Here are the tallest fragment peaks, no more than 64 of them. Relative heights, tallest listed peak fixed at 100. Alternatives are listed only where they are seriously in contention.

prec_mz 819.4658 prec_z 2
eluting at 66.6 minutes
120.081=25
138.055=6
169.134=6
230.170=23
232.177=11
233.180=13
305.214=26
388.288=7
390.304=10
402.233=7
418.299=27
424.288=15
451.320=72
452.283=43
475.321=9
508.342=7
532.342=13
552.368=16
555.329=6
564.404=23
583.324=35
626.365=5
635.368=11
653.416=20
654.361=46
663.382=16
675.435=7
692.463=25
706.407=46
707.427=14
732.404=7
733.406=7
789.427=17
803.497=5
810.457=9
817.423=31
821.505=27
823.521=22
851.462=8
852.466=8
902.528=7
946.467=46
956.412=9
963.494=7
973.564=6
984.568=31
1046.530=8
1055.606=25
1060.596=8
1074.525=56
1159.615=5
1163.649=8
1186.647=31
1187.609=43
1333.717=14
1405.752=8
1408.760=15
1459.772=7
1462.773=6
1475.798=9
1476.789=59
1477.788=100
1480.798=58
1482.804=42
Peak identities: 120.081: immonium F | 305.214: whole tag | 424.288: a1 | 451.320: y1 | 452.283: b1 | 555.329: a2 | 564.404: y2 | 583.324: b2 | 626.365: a3 | 654.361: b3 | 675.435: y3-NH3 | 692.463: y3 | 789.427: a4 | 803.497: y4-H2O | 810.457: prec-H2O++ | 817.423: b4 | 821.505: y4 | 946.467: b5 | 984.568: y5 | 1046.530: a6 | 1055.606: y6 | 1074.525: b6 | 1159.615: a7 | 1186.647: y7 | 1187.609: b7
Match: [TMTpro]-FMAYEQIK[TMTpro]
Est. probability: 0.99
Alternatives: -
Mods: a TMTpro tag on the N-terminus and a TMTpro tag on K8 | Molecular formula: C64[13C]14H122N12[15N]4O19S | Calculated mass: 1636.9144 Da | Precursor error: +1.6 ppm | Matched intensity: 49% | Bonds covered: 7 of 7 | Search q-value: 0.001 | Species: Mus musculus | Order not shown by the fragments: none

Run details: Taxon: Mus musculus. Proteins were proteolysed with trypsin. MS2 fragmentation method: HCD.